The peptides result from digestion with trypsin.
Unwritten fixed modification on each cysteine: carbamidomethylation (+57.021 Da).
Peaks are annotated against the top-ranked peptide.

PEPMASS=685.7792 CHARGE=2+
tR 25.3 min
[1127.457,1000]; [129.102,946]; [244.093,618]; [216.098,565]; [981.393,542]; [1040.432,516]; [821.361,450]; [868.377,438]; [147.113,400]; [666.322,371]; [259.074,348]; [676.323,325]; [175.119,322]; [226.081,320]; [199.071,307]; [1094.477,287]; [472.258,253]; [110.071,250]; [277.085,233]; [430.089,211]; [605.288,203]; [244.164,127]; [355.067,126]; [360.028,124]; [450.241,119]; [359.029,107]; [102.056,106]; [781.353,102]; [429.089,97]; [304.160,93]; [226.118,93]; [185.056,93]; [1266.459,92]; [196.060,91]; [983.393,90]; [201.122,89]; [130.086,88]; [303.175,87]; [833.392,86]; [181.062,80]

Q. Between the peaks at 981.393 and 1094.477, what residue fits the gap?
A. They sit 113.084 apart, and that matches leucine or isoleucine (L/I) (residue mass 113.084).

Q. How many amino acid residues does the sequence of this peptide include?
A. Length: 11 residues.

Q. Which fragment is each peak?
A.
y1 +R	175.119
y2 +E	304.160
y5 +TAE	605.288
y7 +SE	821.361
y8 +C	981.393
y9 +I	1094.477
b2 +EM(+15.99)	277.085
b2-H2O	259.074
a1	102.056

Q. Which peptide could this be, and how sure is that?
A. EM(+15.99)ICSETAEER [0.99]

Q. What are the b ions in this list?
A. b2.

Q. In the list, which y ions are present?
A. y1, y2, y5, y7, y8 and y9.